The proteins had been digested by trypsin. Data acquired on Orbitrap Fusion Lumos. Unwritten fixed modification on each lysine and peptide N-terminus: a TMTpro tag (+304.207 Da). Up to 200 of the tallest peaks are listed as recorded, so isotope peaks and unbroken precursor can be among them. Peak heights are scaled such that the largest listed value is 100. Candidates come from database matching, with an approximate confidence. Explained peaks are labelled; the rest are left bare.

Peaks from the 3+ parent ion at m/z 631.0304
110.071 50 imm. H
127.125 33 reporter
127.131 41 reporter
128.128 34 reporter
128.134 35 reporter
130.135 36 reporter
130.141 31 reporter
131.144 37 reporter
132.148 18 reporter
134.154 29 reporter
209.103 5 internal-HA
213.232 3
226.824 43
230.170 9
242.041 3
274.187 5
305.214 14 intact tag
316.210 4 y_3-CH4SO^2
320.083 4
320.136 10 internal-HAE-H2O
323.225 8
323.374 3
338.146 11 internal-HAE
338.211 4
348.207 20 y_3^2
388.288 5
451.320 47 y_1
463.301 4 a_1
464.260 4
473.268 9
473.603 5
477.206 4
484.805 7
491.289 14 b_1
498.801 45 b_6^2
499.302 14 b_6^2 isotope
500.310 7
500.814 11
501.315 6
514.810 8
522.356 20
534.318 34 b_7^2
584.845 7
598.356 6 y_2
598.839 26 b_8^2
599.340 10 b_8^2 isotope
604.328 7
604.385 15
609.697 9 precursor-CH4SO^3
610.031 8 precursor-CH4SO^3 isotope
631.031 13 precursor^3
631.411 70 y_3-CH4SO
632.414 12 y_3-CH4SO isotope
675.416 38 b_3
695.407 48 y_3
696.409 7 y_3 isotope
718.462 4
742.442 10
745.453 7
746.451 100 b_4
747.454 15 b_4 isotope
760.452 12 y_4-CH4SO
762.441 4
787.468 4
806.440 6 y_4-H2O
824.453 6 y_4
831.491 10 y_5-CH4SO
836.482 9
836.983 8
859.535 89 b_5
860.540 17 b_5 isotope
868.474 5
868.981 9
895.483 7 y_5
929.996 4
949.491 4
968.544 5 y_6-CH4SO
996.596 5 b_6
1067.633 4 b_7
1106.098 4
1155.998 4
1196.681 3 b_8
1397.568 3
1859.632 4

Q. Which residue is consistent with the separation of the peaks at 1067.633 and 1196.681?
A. Gap: 129.048 | Match: glutamate (E) | Residue mass: 129.043

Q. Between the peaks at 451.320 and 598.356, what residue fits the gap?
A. The gap equals 147.036 and corresponds to methionine (M) with oxidation, which has a residue mass of 147.035.

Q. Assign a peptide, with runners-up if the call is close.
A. {"WLAAIHAEPM[+15.9949]K": "very high"}

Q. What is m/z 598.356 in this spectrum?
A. m/z 598.356 is y_2: the last 2 residues (MK), charge 1+.